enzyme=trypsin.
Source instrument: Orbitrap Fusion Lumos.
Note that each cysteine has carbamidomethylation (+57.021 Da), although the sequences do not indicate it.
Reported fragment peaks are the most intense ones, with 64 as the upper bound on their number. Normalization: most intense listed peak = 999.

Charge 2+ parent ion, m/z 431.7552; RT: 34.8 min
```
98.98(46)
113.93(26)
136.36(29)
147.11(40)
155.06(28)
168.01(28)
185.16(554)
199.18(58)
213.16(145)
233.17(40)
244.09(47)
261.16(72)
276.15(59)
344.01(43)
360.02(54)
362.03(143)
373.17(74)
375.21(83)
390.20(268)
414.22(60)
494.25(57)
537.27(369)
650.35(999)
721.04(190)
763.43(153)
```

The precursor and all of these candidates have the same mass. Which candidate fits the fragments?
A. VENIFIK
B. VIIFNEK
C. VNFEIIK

B = VIIFNEK.

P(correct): 0.99
Labelled peaks: 147.11 is y1+, 185.16 is a2+, 213.16 is b2+, 233.17 is int. IF-CO, 244.09 is int. NE, 261.16 is int. IF, 276.15 is y2+, 373.17 is y3-NH3+, 390.20 is y3+, 537.27 is y4+, 650.35 is y5+, 763.43 is y6+